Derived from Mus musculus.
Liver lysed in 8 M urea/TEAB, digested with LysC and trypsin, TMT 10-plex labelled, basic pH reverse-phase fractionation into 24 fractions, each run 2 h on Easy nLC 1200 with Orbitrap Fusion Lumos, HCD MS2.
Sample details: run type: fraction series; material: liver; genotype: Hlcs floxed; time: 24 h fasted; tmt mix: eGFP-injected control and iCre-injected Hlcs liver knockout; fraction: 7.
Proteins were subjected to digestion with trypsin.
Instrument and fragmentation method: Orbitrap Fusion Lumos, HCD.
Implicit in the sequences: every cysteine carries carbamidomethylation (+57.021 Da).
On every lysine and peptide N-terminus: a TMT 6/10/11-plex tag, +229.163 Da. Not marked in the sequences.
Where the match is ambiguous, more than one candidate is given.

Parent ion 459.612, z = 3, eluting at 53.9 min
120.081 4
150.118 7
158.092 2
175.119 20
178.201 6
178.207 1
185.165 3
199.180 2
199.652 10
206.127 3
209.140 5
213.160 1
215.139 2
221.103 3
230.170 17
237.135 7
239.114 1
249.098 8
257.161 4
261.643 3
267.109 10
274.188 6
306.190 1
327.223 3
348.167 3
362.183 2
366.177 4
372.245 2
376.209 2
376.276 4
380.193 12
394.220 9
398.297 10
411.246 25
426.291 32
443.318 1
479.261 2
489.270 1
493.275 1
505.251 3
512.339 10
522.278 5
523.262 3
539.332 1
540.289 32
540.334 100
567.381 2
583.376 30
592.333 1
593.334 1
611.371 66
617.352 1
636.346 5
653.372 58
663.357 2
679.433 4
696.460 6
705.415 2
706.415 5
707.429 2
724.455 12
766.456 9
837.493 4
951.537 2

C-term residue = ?
R, that is, arginine.

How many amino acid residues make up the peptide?
A total of 10 residues.

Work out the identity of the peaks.
158.092: y1-17
175.119: y1
206.127: y3(2+)
209.140: int(HV-28)
230.170: whole tag
237.135: int(HV)
239.114: int(EH-28)
249.098: int(EH-18)
257.161: y2-17
261.643: y4-18(2+)
267.109: int(EH)
274.188: y2
327.223: b1
348.167: int(EHV-18)
362.183: int(IEH-18)
366.177: int(EHV)
380.193: int(IEH)
394.220: y3-17
398.297: a2
411.246: y3
426.291: b2
479.261: int(IEHV)
493.275: int(IIEH)
512.339: a3
522.278: y4-18
523.262: y4-17
540.289: y4
540.334: b3
583.376: a4
611.371: b4
636.346: y5-17
653.372: y5
696.460: a5
707.429: b5-17
724.455: b5
766.456: y6
837.493: y7
951.537: y8

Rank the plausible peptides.
1. PVNAIIEHVR 99%